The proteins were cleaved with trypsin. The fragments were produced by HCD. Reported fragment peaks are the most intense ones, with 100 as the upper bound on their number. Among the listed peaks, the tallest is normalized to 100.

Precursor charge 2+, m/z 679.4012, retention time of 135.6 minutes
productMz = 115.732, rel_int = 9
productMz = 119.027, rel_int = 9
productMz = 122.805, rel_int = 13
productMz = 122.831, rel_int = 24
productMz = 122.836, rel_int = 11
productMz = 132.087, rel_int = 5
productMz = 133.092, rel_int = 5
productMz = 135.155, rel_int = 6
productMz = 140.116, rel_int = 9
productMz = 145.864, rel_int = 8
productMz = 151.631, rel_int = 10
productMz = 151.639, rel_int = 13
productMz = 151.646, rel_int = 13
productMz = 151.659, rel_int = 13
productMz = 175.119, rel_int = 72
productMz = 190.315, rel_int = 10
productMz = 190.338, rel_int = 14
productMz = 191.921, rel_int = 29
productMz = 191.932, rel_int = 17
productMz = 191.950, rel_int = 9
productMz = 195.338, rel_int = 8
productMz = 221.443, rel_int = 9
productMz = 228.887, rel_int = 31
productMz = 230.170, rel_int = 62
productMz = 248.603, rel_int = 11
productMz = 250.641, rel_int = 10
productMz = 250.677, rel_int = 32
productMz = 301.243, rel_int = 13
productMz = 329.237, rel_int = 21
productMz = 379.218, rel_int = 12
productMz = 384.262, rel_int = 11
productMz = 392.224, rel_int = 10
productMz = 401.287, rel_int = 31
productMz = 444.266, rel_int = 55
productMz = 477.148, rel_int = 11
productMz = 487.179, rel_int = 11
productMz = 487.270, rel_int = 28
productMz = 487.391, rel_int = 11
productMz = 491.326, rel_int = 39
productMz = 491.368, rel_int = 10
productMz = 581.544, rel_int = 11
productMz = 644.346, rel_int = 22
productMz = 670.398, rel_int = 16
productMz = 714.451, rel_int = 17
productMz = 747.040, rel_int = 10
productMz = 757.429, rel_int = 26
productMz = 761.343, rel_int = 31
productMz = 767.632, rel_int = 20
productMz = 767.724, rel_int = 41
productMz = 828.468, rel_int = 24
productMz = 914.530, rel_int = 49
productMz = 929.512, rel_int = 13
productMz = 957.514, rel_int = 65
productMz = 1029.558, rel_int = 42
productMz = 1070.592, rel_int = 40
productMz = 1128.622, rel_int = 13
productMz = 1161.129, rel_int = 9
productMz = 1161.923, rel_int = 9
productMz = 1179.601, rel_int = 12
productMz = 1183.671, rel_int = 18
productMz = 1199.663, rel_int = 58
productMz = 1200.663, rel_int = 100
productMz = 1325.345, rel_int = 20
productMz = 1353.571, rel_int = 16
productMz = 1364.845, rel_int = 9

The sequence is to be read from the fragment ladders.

Neutral mass 1356.788 Da (precursor m/z 679.4012, 2+).

Reading from the C-terminal end, the y series starts at water plus a proton (19.018):
y1 175.119: +156.101 = R
y3 401.287: +226.168 = possibly L/I + L/I
y ion 714.451: +313.164 = a gap that this step does not resolve
y ion 914.530: +200.079 = a gap, perhaps A + E, or C + P
y ion 1029.558: +115.028 = D
Delta mass, final y ion to intact peptide (MH+): 328.24 = V with the terminal +229.16

b ions: N-terminus first, starting mass one proton (1.007):
b1 329.237: +328.230 = V with the terminal +229.16
b2 444.266: +115.029 = D
b4 644.346: +200.080 = a gap, perhaps A + E, or C + P
b5 757.429: +113.083 = L/I
b6 828.468: +71.039 = A
b7 957.514: +129.046 = E
b8 1070.592: +113.078 = L/I
b9 1183.671: +113.079 = L/I
MH+ - H2O - last b ion: 156.11 = R

What the steps support is [TMT6plex]-VD(200.080 Da)LAELLR; they leave the rest open. Read L as L or I.

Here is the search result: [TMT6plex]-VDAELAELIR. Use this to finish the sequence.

200.080: AE, 200.080 by calculation
Whole peptide: calculated 1356.782 Da, measured 1356.788.

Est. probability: 0.99
Assignments:
| m/z | ion |
|---|---|
| 175.12 | y1 |
| 401.29 | y3 |
| 714.45 | y6 |
| 914.53 | y8 |
| 1029.56 | y9 |
| 329.24 | b1 |
| 444.27 | b2 |
| 644.35 | b4 |
| 757.43 | b5 |
| 828.47 | b6 |
| 957.51 | b7 |
| 1070.59 | b8 |
| 1183.67 | b9 |
| 384.26 | y3-NH3 |
| 301.24 | a1 |
| 929.51 | a7 |
| 670.40 | prec-H2O²⁺ |
| 230.17 | cleaved tag |